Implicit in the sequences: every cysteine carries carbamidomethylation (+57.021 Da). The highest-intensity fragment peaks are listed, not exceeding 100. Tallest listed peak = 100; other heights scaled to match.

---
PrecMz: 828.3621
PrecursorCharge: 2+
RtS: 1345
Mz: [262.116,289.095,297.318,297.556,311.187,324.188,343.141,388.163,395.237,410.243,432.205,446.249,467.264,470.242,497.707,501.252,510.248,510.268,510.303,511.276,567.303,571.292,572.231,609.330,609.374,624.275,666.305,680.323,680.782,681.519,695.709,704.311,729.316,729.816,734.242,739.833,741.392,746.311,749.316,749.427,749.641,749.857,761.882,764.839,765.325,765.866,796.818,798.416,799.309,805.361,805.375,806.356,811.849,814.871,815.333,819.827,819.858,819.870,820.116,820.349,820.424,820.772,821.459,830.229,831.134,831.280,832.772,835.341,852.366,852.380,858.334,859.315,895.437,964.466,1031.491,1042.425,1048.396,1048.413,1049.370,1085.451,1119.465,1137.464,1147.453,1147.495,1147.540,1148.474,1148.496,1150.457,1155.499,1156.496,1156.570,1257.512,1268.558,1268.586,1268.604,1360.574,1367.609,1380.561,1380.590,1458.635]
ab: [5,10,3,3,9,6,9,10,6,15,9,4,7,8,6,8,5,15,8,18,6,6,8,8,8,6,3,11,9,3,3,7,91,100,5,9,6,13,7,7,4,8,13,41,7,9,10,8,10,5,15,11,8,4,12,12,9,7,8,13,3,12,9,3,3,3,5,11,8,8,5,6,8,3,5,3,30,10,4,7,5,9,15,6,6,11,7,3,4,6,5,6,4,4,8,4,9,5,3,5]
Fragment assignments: y4+ (470.242), y5+ (571.292), y7+ (741.392), y8+ (798.416), y10+ (1155.499), y11+ (1268.558), y12+ (1367.609), b2+ (289.095), b3+ (388.163), b4+ (501.252), b6+ (858.334), b9+ (1085.451), b12+ (1380.590), y9-NH3+ (895.437), y10-H2O+ (1137.464), y13-NH3++ (739.833), b13-H2O++ (746.311), precursor-NH3++ (819.858)
Match: CQVIY[+79.9663]NGGITGHEK (fairly confident)
Chemical formula: C67H107N20O25PS | Theoretical neutral mass: 1654.7175 Da | Precursor mass error: -4.7 ppm | Share of listed intensity explained: 14% | Protein: Arsenite methyltransferase (AS3MT, Q9HBK9) | Residues: 271-284 | Order not shown by the fragments: C1-Q2, Y5-N6, G8-I9, G11-H12, E13-K14

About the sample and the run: The specimen is from Homo sapiens. The sample: strain: HEK293T; material: cell lysate; extract: TiO2 phosphopeptide enrichment. The protein sample was treated with trypsin for digestion.